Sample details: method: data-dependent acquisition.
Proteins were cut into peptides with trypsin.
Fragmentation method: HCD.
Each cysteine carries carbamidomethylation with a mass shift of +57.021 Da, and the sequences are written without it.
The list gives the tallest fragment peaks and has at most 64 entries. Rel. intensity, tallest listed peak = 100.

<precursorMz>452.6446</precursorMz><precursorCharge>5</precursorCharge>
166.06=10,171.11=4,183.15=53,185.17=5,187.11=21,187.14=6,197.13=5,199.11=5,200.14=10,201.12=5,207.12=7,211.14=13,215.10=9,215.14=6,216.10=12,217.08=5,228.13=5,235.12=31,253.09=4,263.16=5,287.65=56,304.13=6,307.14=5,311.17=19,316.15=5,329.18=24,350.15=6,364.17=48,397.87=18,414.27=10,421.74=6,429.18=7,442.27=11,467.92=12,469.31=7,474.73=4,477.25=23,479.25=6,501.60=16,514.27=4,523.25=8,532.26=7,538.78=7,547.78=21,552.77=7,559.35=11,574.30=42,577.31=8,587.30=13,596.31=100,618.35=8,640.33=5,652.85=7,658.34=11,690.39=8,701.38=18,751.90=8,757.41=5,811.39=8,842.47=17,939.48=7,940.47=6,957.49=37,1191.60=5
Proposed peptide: ITNITDVTPIPHN(deam)GCRPPKK
Chance of being right: 99%
Modifications: deamidation on N13
Monoisotopic mass: 2258.1841 Da
Precursor mass error: +1.1 ppm
Matched intensity: 65%
Cleavages seen: 12 of 19
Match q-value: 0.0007
Measured neutral mass: 2258.187 Da
Residues whose order the peaks leave open: I1-T2, T5-D6, G14-R16, P17-K20
Explained peaks: 171.11 = int(TP-CO); 183.15 = int(PI-CO); 187.11 = int(DV-CO); 187.14 = a2+; 197.13 = b2-H2O+; 199.11 = int(TP); 200.14 = int(NI-CO); 201.12 = int(VT); 207.12 = int(PH-CO); 211.14 = int(PI); 215.10 = int(DV); 215.14 = b2+; 216.10 = int(TN); 217.08 = int(TD); 228.13 = int(NI); 235.12 = int(PH); 253.09 = int(HN(deam)); 311.17 = b3-H2O+; 316.15 = int(TDV); 329.18 = b3+; 350.15 = int(PHN(deam)); 397.87 = y10+++; 414.27 = a4+; 421.74 = y7++; 442.27 = b4+; 467.92 = y12+++; 469.31 = y4+; 479.25 = y8++; 501.60 = y13+++; 547.78 = y9++; 596.31 = y10++; 640.33 = b6-H2O+; 652.85 = y11++; 658.34 = b6+; 701.38 = y12++; 751.90 = y13++; 757.41 = b7+; 842.47 = y7+; 940.47 = y8-NH3+; 957.49 = y8+; 1191.60 = y10+